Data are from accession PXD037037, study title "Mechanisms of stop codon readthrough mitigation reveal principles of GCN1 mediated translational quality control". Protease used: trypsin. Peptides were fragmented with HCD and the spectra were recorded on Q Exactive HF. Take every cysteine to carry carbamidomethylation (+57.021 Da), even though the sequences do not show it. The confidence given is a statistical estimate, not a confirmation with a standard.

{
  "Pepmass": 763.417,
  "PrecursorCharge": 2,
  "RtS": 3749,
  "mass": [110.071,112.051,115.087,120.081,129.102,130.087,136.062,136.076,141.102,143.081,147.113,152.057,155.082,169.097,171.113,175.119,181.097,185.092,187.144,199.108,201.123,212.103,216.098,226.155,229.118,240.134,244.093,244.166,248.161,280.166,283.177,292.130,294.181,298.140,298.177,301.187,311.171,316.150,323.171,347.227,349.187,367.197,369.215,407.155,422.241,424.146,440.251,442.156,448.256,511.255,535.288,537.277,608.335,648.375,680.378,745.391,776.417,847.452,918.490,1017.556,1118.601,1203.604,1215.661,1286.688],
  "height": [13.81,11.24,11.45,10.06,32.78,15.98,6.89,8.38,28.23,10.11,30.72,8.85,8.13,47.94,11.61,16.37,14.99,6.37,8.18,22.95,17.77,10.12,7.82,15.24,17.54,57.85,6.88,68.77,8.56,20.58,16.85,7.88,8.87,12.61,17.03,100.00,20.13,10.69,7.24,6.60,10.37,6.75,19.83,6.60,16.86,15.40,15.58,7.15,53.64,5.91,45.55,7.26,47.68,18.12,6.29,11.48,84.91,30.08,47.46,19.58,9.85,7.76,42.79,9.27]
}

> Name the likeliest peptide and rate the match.
AAPAPTVAAPASSSVTK (almost certain)

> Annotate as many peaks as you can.
* 115.087 = a(2)
* 129.102 = y(1)-H2O
* 130.087 = y(1)-NH3
* 143.081 = b(2)
* 147.113 = y(1)
* 240.134 = b(3)
* 248.161 = y(2)
* 280.166 = PTV-H2O internal
* 283.177 = a(4)
* 298.177 = PTV internal
* 311.171 = b(4)
* 347.227 = y(3)
* 367.197 = PAPT internal
* 369.215 = APTV internal
* 440.251 = PTVAA internal
* 608.335 = b(7)
* 776.417 = y(8)
* 847.452 = b(10)
* 918.490 = b(11)
* 1017.556 = y(11)
* 1118.601 = y(12)
* 1215.661 = y(13)
* 1286.688 = y(14)

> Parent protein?
CUE domain-containing protein (CELE_Y71F9AL.9, Q9N4I3, Caenorhabditis elegans), residues 98 to 114.